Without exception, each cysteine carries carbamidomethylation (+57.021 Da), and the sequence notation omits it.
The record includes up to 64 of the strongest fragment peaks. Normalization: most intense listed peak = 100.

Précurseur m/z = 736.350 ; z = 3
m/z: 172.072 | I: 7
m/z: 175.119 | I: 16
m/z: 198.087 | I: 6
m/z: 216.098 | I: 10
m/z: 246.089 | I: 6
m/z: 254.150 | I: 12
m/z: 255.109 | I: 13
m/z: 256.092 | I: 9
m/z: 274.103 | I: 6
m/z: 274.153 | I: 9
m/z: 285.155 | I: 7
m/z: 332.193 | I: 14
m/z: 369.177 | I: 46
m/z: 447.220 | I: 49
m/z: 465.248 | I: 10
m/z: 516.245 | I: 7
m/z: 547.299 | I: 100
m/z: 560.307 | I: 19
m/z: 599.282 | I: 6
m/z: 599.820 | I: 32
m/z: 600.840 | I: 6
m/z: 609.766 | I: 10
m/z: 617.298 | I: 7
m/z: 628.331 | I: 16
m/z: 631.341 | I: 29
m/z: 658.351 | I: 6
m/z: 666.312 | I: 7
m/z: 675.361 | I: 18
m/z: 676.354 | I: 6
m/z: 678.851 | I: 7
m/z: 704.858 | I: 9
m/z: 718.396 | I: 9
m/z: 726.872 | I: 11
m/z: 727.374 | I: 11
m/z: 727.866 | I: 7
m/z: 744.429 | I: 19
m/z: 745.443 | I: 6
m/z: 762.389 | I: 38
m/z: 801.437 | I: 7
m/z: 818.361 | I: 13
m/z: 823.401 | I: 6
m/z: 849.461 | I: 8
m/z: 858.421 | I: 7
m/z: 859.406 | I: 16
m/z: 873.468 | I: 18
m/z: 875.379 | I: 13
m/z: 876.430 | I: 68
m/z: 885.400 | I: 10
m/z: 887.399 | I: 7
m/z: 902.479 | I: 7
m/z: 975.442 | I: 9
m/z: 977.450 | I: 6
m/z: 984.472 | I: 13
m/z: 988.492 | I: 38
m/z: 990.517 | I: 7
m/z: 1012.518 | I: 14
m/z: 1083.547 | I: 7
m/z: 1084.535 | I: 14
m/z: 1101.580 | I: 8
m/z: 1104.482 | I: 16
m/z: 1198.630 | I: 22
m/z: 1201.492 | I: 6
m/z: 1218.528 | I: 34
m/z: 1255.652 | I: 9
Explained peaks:
m/z 175.119: y(1)
m/z 547.299: y(4)
m/z 274.153: y(4)^2
m/z 675.361: y(5)
m/z 762.389: y(6)
m/z 876.430: y(7)
m/z 977.450: y(16)^2
m/z 254.150: b(3)
m/z 369.177: b(4)
m/z 516.245: b(5)
m/z 617.298: b(6)
m/z 975.442: b(9)
m/z 1104.482: b(10)
m/z 1218.528: b(11)
m/z 609.766: b(11)^2
m/z 666.312: b(12)^2
m/z 858.421: y(7)-H2O
m/z 859.406: y(7)-NH3
m/z 599.282: b(6)-H2O
m/z 727.374: b(7)-H2O
m/z 1201.492: b(11)-NH3
m/z 198.087: int. SQ-H2O
m/z 216.098: int. SQ
Ranking:
1) [Delta:H(2)C(2)]-GGLDFTKDDENINSQPFQR: likely
Observed mass: 2206.028 Da

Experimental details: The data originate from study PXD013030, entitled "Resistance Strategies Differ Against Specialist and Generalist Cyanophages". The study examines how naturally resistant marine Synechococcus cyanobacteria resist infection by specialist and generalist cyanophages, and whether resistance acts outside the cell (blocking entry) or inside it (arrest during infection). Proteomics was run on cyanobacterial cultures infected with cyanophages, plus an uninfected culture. Recorded for this sample: organism: Synechococcus; treatment: cyanophage infection. Protease for the digest: trypsin. Peptides were fragmented with HCD and the spectra were recorded on Q Exactive.